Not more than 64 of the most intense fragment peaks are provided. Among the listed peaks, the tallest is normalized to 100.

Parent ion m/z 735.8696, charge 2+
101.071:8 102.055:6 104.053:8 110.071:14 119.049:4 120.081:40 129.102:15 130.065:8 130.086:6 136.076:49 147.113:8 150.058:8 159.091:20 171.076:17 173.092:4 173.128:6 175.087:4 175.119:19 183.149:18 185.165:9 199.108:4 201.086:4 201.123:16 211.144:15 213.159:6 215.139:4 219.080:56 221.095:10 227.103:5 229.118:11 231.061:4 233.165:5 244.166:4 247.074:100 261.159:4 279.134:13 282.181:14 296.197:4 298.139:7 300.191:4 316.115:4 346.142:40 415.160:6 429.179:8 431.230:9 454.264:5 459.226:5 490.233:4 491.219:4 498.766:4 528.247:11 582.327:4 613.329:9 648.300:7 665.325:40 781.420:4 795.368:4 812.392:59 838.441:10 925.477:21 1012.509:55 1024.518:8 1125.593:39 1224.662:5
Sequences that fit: {"DMVLSIFPTYER": "almost certain"}
Elemental formula: C67H103N15O20S
Calculated monoisotopic mass: 1469.7225 Da
Precursor error: +1.5 ppm
Bonds covered: 7 of 11
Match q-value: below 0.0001
Protein: DNA replication licensing factor Mcm2 (Mcm2, P49735)
Residues: 250-261
Precursor neutral mass: 1469.725 Da
Ion assignments: 175.12 (y(1)) | 665.33 (y(5)) | 812.39 (y(6)) | 925.48 (y(7)) | 1012.51 (y(8)) | 1125.59 (y(9)) | 1224.66 (y(10)) | 247.07 (b(2)) | 346.14 (b(3)) | 459.23 (b(4)) | 648.30 (y(5)-NH3) | 795.37 (y(6)-NH3) | 528.25 (b(5)-H2O) | 219.08 (a(2)) | 431.23 (a(4)) | 173.13 (internal LS-CO) | 185.17 (internal VL-CO) | 199.11 (internal PT) | 201.12 (internal LS) | 213.16 (internal VL) | 233.17 (internal IF-CO) | 261.16 (internal IF) | 282.18 (internal VLS-H2O) | 300.19 (internal VLS) | 102.06 (E immonium) | 104.05 (M immonium) | 120.08 (F immonium) | 136.08 (Y immonium)

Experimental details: Sample organism: Drosophila melanogaster. Proteins were digested with trypsin. Instrument = Q Exactive; fragmentation = HCD.